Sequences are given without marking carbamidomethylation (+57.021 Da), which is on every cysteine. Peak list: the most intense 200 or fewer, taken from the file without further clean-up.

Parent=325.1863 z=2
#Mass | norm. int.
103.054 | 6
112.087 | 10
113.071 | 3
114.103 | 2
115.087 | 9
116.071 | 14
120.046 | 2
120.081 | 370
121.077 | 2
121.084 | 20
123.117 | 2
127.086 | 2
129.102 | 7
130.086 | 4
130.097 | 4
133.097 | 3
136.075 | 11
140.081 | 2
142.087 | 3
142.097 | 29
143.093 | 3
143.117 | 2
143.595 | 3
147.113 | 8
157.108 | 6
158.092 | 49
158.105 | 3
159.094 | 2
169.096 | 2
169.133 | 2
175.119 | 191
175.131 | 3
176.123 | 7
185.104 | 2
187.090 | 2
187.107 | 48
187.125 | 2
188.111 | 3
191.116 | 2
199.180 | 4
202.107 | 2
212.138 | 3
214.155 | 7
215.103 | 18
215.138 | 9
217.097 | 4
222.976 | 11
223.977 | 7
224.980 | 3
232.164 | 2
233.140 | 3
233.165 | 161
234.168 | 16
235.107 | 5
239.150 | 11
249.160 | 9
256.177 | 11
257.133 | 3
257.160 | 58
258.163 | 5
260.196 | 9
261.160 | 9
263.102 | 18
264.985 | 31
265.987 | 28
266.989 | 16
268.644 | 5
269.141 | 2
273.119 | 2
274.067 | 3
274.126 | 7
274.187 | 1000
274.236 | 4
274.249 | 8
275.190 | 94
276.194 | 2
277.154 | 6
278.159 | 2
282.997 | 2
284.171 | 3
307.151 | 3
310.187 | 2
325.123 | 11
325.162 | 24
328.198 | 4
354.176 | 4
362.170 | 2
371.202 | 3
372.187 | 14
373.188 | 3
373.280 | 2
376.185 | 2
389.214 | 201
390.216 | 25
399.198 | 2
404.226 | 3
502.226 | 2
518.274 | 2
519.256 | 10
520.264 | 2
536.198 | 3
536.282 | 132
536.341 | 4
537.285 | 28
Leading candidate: LFGAGGK
Confidence: very likely
Modifications: none; Theoretical neutral mass: 648.3595 Da; Backbone bonds with an ion: 4 of 6; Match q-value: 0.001; Protein match: Charged multivesicular body protein 4b (LOC106582625, A0A1S3P1B9); Position in protein: 7-13; Protein's organism: Salmo salar; Residues the ladder does not order: G3-A4
Fragment ions:
120.081  imm. F
121.084  imm. F isotope
129.102  y1-H2O
130.086  y1-NH3
147.113  y1
187.107  y2-NH3
188.111  y2-NH3 isotope
233.165  a2
234.168  a2 isotope
261.160  b2
268.644  y6²⁺
371.202  b4-H2O
372.187  y5-NH3
373.188  y5-NH3 isotope
389.214  b4
390.216  b4 isotope
519.256  y6-NH3
520.264  y6-NH3 isotope
536.282  y6
537.285  y6 isotope

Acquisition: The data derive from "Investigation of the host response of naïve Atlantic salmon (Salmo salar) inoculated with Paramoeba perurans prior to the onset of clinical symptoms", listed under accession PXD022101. Sample species: Salmo salar. Experimental condition: material: blood serum. Digestion: trypsin. Fragmentation: HCD; instrument: Q Exactive.